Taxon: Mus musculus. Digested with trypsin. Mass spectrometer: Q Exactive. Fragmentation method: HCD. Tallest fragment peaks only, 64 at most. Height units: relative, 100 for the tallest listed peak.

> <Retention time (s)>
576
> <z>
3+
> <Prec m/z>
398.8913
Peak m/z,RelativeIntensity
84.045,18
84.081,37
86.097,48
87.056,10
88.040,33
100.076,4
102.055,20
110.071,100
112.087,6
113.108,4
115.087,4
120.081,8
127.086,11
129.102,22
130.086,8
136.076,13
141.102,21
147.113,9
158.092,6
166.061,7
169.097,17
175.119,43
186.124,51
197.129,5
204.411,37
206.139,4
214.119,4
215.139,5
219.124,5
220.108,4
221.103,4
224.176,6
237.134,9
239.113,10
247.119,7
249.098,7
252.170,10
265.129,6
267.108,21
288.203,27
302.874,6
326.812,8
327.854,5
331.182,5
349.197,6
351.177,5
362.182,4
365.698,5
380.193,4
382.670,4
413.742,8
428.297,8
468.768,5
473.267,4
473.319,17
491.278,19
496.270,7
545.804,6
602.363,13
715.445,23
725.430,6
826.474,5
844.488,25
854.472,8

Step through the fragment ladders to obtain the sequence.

The precursor ion at m/z 398.8913 carries charge 3+, so its neutral mass is 1193.652 Da.

y series read C-terminus first; origin at water plus a proton (19.018):
y1 175.119: +156.101 = R
y2 288.203: +113.084 = L/I
y3 473.319: +185.116 = K(+57.02)
y4 602.363: +129.044 = E
y5 715.445: +113.082 = L/I
y6 844.488: +129.043 = E
Last y ion to whole peptide (MH+): 350.17 = a gap, left open

b ions in order from the N-terminus, measured from a proton (1.007):
b2 214.119: +213.112 = a gap that could be G + R, or N + V
b3 351.177: +137.058 = H

The steps fix <213.112>HELEK[Carbamidomethyl]LR, where a mass stands for residues that they leave open. Read L as L or I.

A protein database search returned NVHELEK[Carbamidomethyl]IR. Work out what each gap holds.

213.112: NV, 213.111 by calculation
The peptide's calculated mass is 1193.652 Da.

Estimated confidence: probable
Ions assigned: 110.071 Imm-H, 186.124 a2, 86.097 Imm-L/I, 175.119 y1, 288.203 y2, 844.488 y6, 715.445 y5, 267.108 int. HE, 102.055 Imm-E, 491.278 y7++, 84.045 Imm-E-H2O, 473.319 y3, 602.363 y4, 239.113 int. HE-CO, 87.056 a1, 237.134 int. VH, 413.742 y6-H2O++, 249.098 int. HE-H2O, 158.092 y1-NH3, 112.087 Imm-R-NH3, 826.474 y6-H2O, 327.854 y7+++, 351.177 b3, 214.119 b2, 362.182 int. HEL-H2O, 380.193 int. HEL